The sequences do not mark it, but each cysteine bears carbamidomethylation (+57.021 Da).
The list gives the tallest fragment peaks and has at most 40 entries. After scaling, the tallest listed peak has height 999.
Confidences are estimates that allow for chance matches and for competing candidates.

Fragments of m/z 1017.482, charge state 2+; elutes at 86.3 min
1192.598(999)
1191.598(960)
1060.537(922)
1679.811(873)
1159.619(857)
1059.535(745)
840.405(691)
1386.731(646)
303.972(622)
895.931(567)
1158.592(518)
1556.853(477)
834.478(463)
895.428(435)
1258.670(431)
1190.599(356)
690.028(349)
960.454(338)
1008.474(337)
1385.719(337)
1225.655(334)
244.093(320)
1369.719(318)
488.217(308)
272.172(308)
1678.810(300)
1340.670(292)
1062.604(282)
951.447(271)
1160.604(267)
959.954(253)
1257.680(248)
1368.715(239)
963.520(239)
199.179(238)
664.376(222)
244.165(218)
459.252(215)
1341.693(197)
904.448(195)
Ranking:
1) DQGTYEDYVEGLRVFDK (0.90)
PTMs: none; Elemental formula: C90H132N22O32; Monoisotopic mass: 2032.9378 Da; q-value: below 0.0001; Protein match: Myosin light polypeptide 6 (MYL6, P60661); Protein's organism: Bos taurus
Fragment assignments: b2 at 244.093; y5 at 664.376; y7 at 834.478; y15²⁺ at 895.931; y16-NH3²⁺ at 951.447; y16²⁺ at 959.954; y16²⁺ M+1 at 960.454; y8 at 963.520; precursor-H2O²⁺ at 1008.474; y9 at 1062.604; y10 at 1225.655; y11 at 1340.670

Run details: Species of origin: Bos taurus. Enzymatic digestion was performed using trypsin. Fragmentation by HCD; spectra measured on Q Exactive HF.